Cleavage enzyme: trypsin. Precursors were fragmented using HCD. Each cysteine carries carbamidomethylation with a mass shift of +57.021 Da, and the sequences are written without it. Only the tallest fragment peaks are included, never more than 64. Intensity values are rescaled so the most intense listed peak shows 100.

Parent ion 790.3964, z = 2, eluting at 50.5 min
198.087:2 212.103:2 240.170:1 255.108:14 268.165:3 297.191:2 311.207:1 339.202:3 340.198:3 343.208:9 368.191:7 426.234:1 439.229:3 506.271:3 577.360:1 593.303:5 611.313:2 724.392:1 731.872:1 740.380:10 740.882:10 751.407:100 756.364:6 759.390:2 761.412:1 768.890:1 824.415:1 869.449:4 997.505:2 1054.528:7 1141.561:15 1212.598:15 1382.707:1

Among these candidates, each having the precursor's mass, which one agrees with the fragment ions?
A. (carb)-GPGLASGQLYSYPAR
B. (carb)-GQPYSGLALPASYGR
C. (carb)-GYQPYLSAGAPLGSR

A
Matched b and y ions by option: 15 for A, 1 for B and 1 for C.

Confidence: very high
Fragment assignments: 198.087 b2+, 255.108 b3+, 268.165 PGL internal, 339.202 PGLA internal, 340.198 a4+, 343.208 y3+, 368.191 b4+, 426.234 PGLAS internal, 439.229 b5+, 506.271 y4+, 593.303 y5+, 731.872 y14-NH3++, 740.380 y14++, 740.882 y14++ isotope, 756.364 y6+, 869.449 y7+, 997.505 y8+, 1054.528 y9+, 1141.561 y10+, 1212.598 y11+, 1382.707 y13+